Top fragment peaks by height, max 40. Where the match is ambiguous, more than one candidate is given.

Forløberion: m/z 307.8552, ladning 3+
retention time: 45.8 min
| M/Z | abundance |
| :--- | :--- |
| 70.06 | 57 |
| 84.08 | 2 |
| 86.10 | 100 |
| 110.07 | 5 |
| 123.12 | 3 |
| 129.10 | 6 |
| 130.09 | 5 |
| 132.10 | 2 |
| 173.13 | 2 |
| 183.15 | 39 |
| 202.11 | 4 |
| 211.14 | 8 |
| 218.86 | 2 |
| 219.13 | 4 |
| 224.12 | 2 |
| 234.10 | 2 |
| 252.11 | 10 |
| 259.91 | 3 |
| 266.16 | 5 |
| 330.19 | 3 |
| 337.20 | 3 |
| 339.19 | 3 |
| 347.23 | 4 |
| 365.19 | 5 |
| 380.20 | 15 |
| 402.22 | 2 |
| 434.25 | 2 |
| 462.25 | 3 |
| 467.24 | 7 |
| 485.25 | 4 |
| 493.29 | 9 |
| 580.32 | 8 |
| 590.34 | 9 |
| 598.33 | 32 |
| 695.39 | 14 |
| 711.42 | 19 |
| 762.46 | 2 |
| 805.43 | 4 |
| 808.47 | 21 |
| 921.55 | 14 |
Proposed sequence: LPLGGHKSL
Probability correct: 99%
Modifications: none | Formula: C42H72N12O11 | Mass error: -0.6 ppm | Matched intensity: 68% | Organism: Homo sapiens
Assigned peaks:
mz,ion
84.08,imm. K-NH3
86.10,imm. L/I
110.07,imm. H
132.10,y1
183.15,a2
211.14,b2
219.13,y2
252.11,internal GGH
266.16,internal HK
347.23,y3
365.19,internal LGGH
380.20,internal GGHK
580.32,y6-H2O
590.34,internal PLGGHK
598.33,y6
711.42,y7
808.47,y8
921.55,prec

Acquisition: Sample from Homo sapiens. Sample details: extract: MHC class I immunoprecipitated peptides. A protease was not used on the sample before the peptides were measured. Tandem mass spectra were obtained on orbitrap.